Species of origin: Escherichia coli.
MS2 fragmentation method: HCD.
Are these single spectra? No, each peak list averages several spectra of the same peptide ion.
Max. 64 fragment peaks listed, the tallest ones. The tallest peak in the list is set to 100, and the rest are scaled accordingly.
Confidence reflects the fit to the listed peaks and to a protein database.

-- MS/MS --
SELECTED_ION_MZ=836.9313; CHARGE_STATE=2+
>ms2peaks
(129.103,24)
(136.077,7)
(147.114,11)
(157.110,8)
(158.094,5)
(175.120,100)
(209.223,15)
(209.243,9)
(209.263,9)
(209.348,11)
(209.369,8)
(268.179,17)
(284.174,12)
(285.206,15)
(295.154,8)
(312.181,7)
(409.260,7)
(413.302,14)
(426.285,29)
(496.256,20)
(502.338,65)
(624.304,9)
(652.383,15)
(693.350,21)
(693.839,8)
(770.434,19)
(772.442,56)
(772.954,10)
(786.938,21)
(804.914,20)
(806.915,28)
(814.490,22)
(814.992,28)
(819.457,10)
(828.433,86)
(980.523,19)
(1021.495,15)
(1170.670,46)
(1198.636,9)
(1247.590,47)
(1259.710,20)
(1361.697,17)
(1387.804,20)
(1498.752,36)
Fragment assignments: 175.120 [y1], 312.181 [y2], 693.350 [y5], 1021.495 [y8], 1247.590 [y10], 624.304 [y10^2], 426.285 [b4], 652.383 [b6], 980.523 [b9], 1198.636 [b11], 1361.697 [b12], 1498.752 [b13], 157.110 [y1-H2O], 158.094 [y1-NH3], 295.154 [y2-NH3], 693.839 [y11-NH3^2], 409.260 [b4-NH3], 828.433 [precursor-NH3^2], 136.077 [Y immonium]
Peptide: LGVRPEQAEAFYHR
How sure: high
Not ruled out: none close
Modified residues: none
Chemical formula: C75H113N23O21
Theoretical neutral mass: 1671.8481 Da
Matched intensity: 46%
Species: Escherichia coli
Stretches of unproven order: L1-R4, P5-E6, Q7-E9, A10-F11